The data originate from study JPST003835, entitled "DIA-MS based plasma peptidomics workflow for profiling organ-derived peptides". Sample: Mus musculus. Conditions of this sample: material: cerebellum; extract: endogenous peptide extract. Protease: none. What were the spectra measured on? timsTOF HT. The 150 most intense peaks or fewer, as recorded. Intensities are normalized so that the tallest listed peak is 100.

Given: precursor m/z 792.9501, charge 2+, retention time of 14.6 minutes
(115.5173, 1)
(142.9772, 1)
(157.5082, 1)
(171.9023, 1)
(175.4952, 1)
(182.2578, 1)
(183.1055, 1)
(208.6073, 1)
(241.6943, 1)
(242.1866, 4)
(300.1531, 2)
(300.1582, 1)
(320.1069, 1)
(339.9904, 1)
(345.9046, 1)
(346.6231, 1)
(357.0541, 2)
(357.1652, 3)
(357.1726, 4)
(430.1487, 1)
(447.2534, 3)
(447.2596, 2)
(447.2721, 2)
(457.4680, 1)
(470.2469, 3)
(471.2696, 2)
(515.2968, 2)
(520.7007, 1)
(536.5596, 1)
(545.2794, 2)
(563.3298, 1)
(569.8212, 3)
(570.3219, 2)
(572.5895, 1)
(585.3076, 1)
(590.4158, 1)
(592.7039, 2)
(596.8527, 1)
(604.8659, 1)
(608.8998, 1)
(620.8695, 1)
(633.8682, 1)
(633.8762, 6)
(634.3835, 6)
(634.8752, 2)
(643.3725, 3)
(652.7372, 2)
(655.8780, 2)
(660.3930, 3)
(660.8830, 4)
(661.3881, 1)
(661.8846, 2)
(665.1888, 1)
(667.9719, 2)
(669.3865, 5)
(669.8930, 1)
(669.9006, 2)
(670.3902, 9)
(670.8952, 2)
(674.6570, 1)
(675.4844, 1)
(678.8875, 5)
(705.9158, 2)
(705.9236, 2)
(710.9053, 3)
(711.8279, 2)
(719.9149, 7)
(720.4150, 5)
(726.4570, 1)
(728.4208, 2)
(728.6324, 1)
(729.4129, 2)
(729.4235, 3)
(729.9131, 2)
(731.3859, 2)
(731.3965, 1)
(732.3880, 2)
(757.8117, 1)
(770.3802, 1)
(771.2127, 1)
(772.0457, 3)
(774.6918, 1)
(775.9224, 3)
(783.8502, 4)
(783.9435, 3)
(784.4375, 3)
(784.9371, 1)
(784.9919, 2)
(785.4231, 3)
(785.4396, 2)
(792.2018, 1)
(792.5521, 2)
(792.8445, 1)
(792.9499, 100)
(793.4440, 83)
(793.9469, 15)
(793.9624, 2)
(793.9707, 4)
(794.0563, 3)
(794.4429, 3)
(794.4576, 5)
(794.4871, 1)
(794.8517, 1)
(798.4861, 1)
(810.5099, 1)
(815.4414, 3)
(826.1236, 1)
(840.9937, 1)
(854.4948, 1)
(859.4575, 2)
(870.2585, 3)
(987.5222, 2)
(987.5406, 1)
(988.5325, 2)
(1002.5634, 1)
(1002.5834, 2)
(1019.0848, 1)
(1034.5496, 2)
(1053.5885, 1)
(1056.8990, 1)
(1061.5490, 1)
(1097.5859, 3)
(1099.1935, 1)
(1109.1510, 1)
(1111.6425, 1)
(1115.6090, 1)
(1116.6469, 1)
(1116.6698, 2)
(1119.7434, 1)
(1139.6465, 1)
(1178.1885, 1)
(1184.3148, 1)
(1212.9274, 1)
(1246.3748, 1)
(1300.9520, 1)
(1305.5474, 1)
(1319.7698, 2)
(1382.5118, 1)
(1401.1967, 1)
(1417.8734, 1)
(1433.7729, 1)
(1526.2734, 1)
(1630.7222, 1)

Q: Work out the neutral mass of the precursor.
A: In daltons, 1583.886, from (m/z − 1.00728) × 2.

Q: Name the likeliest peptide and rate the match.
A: [Acetyl]-SVAGLKKQFHKATQ
Confidence in the match: 0.99

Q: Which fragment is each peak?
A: 447.2534 (y4); 731.3859 (y6); 859.4575 (y7); 987.5406 (y8); 1115.6090 (y9); 643.3725 (y11++); 678.8875 (y12++); 728.4208 (y13++); 300.1531 (b3); 357.1726 (b4); 726.4570 (b7); 854.4948 (b8); 569.8212 (b10++); 633.8682 (b11++); 669.3865 (b12++); 719.9149 (b13++); 670.3902 (y12-NH3++); 1319.7698 (b12-H2O); 660.3930 (b12-H2O++); 660.8830 (b12-NH3++); 710.9053 (b13-H2O++); 783.9435 (precursor-H2O++); 784.4375 (precursor-NH3++); 792.9499 (precursor++); 570.3219 (b10++ isotope); 661.3881 (b12-NH3++ isotope); 669.8930 (b12++ isotope); 670.8952 (y12-NH3++ isotope); 720.4150 (b13++ isotope); 732.3880 (y6 isotope); 784.9371 (precursor-NH3++ isotope); 785.4396 (precursor-NH3++ 2nd isotope)

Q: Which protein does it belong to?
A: Endophilin-A1 (Sh3gl2, Q62420), residues 2 to 15.